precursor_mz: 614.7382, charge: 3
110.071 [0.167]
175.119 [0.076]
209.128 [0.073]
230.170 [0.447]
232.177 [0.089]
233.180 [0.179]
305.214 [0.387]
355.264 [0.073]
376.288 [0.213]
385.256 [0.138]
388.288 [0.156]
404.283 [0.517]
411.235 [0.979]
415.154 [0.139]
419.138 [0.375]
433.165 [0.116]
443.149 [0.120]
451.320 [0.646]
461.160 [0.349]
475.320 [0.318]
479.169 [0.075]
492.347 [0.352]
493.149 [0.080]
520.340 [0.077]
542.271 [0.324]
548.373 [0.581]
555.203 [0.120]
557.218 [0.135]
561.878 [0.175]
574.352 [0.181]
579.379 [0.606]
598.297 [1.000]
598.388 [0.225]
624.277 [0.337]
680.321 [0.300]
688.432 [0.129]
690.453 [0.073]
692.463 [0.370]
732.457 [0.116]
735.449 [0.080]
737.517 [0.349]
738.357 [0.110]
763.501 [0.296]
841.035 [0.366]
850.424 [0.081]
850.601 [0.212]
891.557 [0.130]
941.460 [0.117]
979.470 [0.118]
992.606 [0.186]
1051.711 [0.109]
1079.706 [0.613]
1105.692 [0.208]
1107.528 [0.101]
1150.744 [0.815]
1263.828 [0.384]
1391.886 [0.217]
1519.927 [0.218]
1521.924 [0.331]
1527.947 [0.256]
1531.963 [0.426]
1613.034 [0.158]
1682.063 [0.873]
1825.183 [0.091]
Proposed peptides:
#1 [+304.2071]-K[+304.2071]LTQAIQK[+304.2071] - 99%
Molecular formula: C65[13C]21H151N15[15N]6O21
Calculated monoisotopic mass: 1841.1920 Da
Mass error: +0.4 ppm
Explained intensity: 31%
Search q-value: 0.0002
Protein: Small ribosomal subunit protein mS40 (Mrps18b, Q99N84)
Protein's organism: Mus musculus
Neutral mass: 1841.193 Da
Residues the ladder does not order: none
Labelled peaks:
* 451.320 = y1
* 579.379 = y2
* 692.463 = y3
* 763.501 = y4
* 891.557 = y5
* 992.606 = y6
* 1105.692 = y7
* 737.517 = b1
* 850.601 = b2
* 1079.706 = b4
* 1150.744 = b5
* 1263.828 = b6
* 1391.886 = b7
* 1051.711 = a4
* 305.214 = cleaved tag

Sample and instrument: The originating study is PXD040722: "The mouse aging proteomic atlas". Species of origin: Mus musculus. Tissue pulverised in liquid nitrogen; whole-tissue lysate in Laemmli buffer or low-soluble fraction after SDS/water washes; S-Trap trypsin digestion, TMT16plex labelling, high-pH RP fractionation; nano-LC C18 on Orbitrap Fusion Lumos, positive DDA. Recorded for this sample: strain: C57BL/6J; genotype: wild type; mixed in run: ages 6, 15, 24 and 30 months. Digestion of the proteins employed trypsin. Instrument = Orbitrap Fusion Lumos.